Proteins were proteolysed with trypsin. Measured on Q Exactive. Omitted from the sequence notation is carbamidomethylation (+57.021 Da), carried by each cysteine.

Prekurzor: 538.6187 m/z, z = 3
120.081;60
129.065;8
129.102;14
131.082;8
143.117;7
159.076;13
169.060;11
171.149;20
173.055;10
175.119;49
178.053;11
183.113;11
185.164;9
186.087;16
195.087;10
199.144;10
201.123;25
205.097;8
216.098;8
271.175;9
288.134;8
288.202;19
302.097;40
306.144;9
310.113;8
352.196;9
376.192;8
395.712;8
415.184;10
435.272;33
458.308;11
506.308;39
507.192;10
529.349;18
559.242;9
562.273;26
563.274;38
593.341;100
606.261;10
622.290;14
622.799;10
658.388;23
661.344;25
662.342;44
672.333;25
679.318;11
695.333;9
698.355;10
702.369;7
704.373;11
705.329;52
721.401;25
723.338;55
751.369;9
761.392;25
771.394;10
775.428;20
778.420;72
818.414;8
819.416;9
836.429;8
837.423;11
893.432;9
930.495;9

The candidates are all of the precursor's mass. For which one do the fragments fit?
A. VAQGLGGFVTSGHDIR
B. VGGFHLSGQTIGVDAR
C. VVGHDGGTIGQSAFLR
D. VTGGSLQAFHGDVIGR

Answer: C

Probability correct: 0.99
Assigned peaks: y1 = 175.12, y2 = 288.20, y3 = 435.27, y4 = 506.31, y5 = 593.34, y6 = 721.40, y7 = 778.42, b2 = 199.14, b7 = 622.29, b8 = 723.34, b9 = 836.43, b10 = 893.43, y2-NH3 = 271.18, y6-NH3 = 704.37, y6-H2O^2 = 352.20, y7-NH3 = 761.39, b8-H2O = 705.33, b9-H2O = 818.41, a2 = 171.15, internal-GT-CO = 131.08, internal-GT = 159.08, internal-DG = 173.06, internal-GQ = 186.09, internal-GH = 195.09, internal-QS = 216.10, internal-SAF-H2O = 288.13, internal-SAF = 306.14, internal-GHD = 310.11, Imm-F = 120.08